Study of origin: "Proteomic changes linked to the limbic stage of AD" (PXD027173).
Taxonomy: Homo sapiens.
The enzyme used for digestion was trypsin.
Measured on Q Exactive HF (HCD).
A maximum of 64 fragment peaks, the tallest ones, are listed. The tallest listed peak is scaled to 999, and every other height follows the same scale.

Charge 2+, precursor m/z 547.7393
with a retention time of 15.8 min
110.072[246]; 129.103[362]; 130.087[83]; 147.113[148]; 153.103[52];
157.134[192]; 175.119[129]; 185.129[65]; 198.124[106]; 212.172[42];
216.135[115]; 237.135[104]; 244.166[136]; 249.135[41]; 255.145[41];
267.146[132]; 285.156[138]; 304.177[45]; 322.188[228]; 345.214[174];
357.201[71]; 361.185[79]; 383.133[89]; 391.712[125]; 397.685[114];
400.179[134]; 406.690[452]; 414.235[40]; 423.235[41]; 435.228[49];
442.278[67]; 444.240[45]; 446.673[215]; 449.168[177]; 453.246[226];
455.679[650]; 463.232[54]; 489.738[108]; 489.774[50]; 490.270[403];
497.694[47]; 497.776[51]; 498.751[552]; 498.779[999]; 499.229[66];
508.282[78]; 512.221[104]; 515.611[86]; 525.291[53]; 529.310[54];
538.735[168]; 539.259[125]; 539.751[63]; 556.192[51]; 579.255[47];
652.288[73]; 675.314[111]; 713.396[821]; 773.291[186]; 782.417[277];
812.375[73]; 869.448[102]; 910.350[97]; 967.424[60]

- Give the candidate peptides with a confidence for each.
  1. ALHTC(+57.02)S(+79.97)PTK | very likely

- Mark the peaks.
  110.07 imm H; 129.10 y(1)-H2O; 130.09 y(1)-NH3; 147.11 y(1); 157.13 a(2); 185.13 b(2); 304.18 b(3)-H2O; 322.19 b(3); 345.21 y(3); 406.69 y(7)-H3PO4++; 414.24 y(4)-H3PO4; 423.24 b(4); 446.67 y(7)-H2O++; 455.68 y(7)++; 463.23 y(8)-H3PO4++; 498.75 precursor-H3PO4++; 538.74 precursor-H2O++; 652.29 b(6)-H3PO4; 675.31 y(6)-H3PO4; 773.29 y(6); 812.38 y(7)-H3PO4; 910.35 y(7)

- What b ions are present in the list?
  b2, b3 and b4.

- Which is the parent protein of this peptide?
  Potassium voltage-gated channel subfamily KQT member 5 (KCNQ5, Q9NR82), residues 399 to 407.

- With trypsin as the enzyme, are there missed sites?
  Count: 0.